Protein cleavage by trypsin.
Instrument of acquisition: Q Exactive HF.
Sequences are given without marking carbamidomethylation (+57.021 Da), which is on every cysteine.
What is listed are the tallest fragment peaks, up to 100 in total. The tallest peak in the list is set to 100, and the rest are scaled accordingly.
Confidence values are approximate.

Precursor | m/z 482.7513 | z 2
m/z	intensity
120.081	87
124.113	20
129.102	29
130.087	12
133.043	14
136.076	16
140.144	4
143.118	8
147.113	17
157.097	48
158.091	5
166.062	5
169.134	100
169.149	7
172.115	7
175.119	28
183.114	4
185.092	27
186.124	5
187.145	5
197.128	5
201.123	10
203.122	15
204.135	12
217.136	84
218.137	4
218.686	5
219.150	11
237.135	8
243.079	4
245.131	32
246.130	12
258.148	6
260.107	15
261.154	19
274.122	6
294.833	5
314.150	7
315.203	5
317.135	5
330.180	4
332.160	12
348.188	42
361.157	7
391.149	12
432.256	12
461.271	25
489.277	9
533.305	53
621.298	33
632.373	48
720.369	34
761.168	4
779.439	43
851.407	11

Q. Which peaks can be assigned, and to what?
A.
m/z 147.11: y1 +K
m/z 204.14: y2 +G
m/z 261.15: y3 +G
m/z 348.19: y4 +S
m/z 461.27: y5 +L
m/z 621.30: y6 +C
m/z 720.37: y7 +V
m/z 851.41: y8 +M
m/z 245.13: b2 +IM
m/z 129.10: y1-H2O
m/z 130.09: y1-NH3
m/z 186.12: y2-H2O
m/z 330.18: y4-H2O
m/z 217.14: a2
m/z 391.15: int MVC
m/z 133.04: Imm-C(cam)

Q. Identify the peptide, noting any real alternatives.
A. IMVCLSGGK [99%]
Probable co-eluting peptide: SPFVTSGIR (2+, m/z 482.27): y1 175.12, b2 185.09, b3 332.16, y4 432.26, y5 533.31, y6 632.37, y7 779.44